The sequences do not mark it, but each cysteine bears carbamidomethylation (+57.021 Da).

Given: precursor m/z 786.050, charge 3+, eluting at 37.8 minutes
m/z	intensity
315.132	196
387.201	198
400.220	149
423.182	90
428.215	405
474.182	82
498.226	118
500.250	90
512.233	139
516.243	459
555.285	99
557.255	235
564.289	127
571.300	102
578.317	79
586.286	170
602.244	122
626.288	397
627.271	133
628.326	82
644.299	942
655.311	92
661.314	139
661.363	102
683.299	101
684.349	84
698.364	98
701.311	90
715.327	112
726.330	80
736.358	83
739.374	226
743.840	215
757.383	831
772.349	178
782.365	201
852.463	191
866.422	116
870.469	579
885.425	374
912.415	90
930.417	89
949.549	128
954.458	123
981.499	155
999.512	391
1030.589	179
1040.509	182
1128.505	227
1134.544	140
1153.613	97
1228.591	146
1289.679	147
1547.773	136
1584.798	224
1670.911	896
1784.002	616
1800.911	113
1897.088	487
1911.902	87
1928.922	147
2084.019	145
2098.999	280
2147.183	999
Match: DAAGLESQLQDTQELLQEET(-h2o)R
Chance of being right: 0.55
Also possible: DAAGLESQLQDTQELLQEE(-h2o)TR (prob. 0.25); DAAGLESQLQDTQELLQE(-h2o)ETR (prob. 0.05)
Localization is not certain.
Species: Mus musculus
Precursor neutral mass: 2355.128 Da
Annotation under the best match:
387.201: y3
516.243: y4
757.383: y6
870.469: y7
999.512: y8
500.250: y8 2+
564.289: y9 2+
736.358: y12 2+
1584.798: y13
1928.922: y16
315.132: b4
428.215: b5
557.255: b6
644.299: b7
772.349: b8
885.425: b9
1128.505: b11
2098.999: b19
498.226: y4-H2O
627.271: y5-NH3
739.374: y6-H2O
852.463: y7-H2O
981.499: y8-H2O
555.285: y9-H2O 2+
1911.902: y16-NH3
626.288: b7-H2O
400.220: a5
474.182: int. DTQE

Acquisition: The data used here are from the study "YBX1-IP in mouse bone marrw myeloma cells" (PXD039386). The sample was obtained from Mus musculus. Experimental condition: material: bone marrow myeloma cells; treatment: immunoprecipitation with anti-YBX1 antibody; extract: YBX1 immunoprecipitate, in-gel trypsin digest. The protease here was trypsin. How were the spectra acquired? On Q Exactive HF, using CID.